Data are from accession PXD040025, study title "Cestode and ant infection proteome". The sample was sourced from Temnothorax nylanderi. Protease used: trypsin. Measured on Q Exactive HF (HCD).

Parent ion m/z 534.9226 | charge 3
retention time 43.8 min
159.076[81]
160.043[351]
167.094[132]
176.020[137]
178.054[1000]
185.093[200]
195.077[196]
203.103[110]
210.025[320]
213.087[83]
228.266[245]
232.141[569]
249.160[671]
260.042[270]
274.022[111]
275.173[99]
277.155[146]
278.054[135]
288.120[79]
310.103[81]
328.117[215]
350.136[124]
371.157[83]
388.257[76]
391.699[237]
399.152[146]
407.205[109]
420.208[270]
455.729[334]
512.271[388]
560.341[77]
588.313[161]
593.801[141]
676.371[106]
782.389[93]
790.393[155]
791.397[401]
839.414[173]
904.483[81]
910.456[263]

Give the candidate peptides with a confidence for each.
ETDAYLAGH[Carbamidomethyl]QIDGR [90%]

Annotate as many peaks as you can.
232.14 = y2, 512.27 = y9²⁺, 455.73 = y8²⁺, 420.21 = y7²⁺, 910.46 = y8, 391.70 = y6²⁺, 328.12 = b3-H2O, 839.41 = y7, 588.31 = y5, 399.15 = b4-H2O, 593.80 = y10²⁺, 350.14 = internal DAY, 203.10 = a2, 782.39 = y6, 213.09 = b2-H2O, 288.12 = internal TDA